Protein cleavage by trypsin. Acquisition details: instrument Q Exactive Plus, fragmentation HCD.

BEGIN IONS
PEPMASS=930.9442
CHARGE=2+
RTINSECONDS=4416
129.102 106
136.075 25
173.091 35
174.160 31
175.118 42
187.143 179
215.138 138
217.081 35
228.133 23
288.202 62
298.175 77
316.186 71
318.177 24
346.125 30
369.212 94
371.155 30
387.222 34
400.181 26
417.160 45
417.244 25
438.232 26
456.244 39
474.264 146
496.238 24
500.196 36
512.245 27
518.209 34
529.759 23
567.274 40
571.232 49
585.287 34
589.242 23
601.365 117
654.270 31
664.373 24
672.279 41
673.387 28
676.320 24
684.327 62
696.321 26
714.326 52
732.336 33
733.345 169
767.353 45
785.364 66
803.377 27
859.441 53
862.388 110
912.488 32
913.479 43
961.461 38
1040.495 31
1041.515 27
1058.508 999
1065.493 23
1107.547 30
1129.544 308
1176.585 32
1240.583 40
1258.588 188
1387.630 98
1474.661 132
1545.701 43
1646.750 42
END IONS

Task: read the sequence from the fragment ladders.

A precursor at m/z 930.9442 with charge 2+ means a neutral mass of 1859.874 Da.

y series | from C-terminus | start H2O + H+ (19.018):
y1 175.118: +156.100 = R
y2 288.202: +113.084 = L/I
y3 417.244: +129.042 = E
y? 676.320: +259.076 = a gap, left open
y? 733.345: +57.025 = G
y? 862.388: +129.043 = E
y? 961.461: +99.073 = V
y? 1058.508: +97.047 = P
y? 1129.544: +71.036 = A
y? 1258.588: +129.044 = E
y? 1474.661: +216.073 = a gap that could be D + T, or E + S
y? 1545.701: +71.040 = A
y? 1646.750: +101.049 = T
Delta (MH+ - last y): 214.13 = a gap that could be L/I + T

b ions in order from the N-terminus, measured from a proton (1.007):
b2 215.138: +214.131 = a gap that could be L/I + T
b3 316.186: +101.048 = T
b4 387.222: +71.036 = A
b? 732.336: +345.114 = a gap, left open
b? 803.377: +71.041 = A
b? 1387.630: +584.253 = a gap, left open

Between the cleavages of b 1387.630 and y 676.320, by the precursor mass: 202.06 = a gap that could be A + M, or C + V, or D + S
Between the cleavages of b 1387.630 and y 417.244, by the precursor mass: 57.01 = G

These steps get as far as <214.131>TA<216.073>EAPVEG<202.06>GELR, leaving the gaps open. L stands for leucine or isoleucine, which have the same mass.

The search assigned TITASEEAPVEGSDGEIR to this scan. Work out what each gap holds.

TI weighs 214.132, for the gap of 214.131.
SE weighs 216.075, for the gap of 216.073.
SD weighs 202.059, for the gap of 202.06.
The whole peptide comes to 1859.875 Da, against 1859.874 measured.

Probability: 99%
Marked peaks: 173.091 int(TA), 175.118 y1, 187.143 a2, 215.138 b2, 217.081 int(SE), 288.202 y2, 298.175 b3-H2O, 316.186 b3, 346.125 int(SEE), 369.212 b4-H2O, 387.222 b4, 417.160 int(ASEE), 417.244 y3, 456.244 b5-H2O, 529.759 y10++, 585.287 b6-H2O, 676.320 y6, 714.326 b7-H2O, 732.336 b7, 733.345 y7, 785.364 b8-H2O, 803.377 b8, 862.388 y8, 961.461 y9, 1040.495 y10-H2O, 1058.508 y10, 1129.544 y11, 1240.583 y12-H2O, 1258.588 y12, 1387.630 b14, 1474.661 y14, 1545.701 y15, 1646.750 y16